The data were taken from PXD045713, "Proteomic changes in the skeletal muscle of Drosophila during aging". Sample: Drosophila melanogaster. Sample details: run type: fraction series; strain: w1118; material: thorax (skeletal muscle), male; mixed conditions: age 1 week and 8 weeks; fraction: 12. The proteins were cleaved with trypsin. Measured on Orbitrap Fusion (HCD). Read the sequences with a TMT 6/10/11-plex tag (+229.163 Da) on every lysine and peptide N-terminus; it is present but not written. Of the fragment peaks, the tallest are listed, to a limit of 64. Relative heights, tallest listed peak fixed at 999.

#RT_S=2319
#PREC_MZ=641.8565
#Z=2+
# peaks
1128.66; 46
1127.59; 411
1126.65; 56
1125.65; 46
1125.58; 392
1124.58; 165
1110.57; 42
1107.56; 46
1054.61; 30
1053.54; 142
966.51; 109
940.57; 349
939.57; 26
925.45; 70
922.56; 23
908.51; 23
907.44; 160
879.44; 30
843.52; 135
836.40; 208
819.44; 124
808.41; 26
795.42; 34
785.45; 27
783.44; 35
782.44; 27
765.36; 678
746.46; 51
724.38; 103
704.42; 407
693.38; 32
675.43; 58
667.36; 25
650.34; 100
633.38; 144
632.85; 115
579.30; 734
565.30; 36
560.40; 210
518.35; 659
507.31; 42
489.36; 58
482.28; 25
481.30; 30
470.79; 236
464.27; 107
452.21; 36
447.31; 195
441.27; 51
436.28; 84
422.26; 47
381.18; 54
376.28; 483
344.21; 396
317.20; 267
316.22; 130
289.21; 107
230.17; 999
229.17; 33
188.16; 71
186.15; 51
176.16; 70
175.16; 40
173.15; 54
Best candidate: SFDADAAK
Certainty: 99%
Modifications: only the fixed ones
Monoisotopic mass: 1281.6971 Da
Precursor mass error: +1.1 ppm
Explained intensity: 59%
Cleavages seen: 7 of 7
Source protein: Muscle-specific protein 300 kDa (Msp300, M9MRD1)
Protein's organism: Drosophila melanogaster
Precursor neutral mass: 1281.698 Da
Residues whose order the peaks leave open: none
Peak annotations:
mz,ion
230.17,whole tag
289.21,a1
317.20,b1
376.28,y1
436.28,a2
447.31,y2
464.27,b2
518.35,y3
579.30,b3
632.85,prec-H2O++
633.38,y4
650.34,b4
704.42,y5
765.36,b5
808.41,a6
819.44,y6
836.40,b6
879.44,a7
907.44,b7
966.51,y7
Likely interfering peptide: NPPADAIK [z=2] - b2 441.27, y2 489.36, y3 560.40, y4 675.43, b5 724.38, y5 746.46, b6 795.42, y6 843.52, b7 908.51, y7 940.57